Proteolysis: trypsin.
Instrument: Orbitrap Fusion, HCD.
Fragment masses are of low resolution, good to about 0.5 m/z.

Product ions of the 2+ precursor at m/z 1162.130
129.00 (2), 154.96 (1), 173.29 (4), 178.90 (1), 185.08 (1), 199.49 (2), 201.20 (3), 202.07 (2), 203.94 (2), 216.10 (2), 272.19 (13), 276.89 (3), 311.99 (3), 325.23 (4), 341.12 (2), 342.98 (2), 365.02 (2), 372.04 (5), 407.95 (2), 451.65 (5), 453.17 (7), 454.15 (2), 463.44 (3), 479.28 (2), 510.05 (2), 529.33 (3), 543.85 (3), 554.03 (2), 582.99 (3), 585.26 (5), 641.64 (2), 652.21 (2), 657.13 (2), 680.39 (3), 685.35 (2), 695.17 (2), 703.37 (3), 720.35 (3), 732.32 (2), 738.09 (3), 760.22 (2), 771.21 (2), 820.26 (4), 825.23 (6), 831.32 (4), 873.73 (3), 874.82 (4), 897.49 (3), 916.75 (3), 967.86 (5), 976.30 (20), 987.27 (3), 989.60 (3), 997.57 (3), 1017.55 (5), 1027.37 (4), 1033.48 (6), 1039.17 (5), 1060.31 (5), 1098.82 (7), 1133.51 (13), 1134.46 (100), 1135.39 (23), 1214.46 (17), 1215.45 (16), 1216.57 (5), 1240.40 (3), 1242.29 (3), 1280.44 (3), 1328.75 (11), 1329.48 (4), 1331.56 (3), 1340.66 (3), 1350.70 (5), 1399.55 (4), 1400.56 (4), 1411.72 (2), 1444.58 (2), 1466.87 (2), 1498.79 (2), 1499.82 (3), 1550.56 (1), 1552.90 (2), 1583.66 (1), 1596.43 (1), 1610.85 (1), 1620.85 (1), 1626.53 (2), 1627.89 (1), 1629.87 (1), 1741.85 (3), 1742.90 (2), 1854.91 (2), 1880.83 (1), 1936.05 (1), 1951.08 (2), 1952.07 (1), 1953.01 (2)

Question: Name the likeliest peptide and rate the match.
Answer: TVATPLNQVANPNSAIFGGAKPR
Confidence in the match: 0.99

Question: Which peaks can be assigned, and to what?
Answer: {"a(2)+": 173.29, "b(2)+": 201.20, "y(2)+ or b(3)+": 272.19, "y(6)+": 585.26, "b(7)-NH3+": 680.39, "b(8)+": 825.23, "y(19)++": 976.30, "y(12)+": 1214.46, "y(13)+": 1328.75}

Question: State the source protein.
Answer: Eukaryotic translation initiation factor 4H (eif4h.S, Q6PAA5), residues 219 to 241.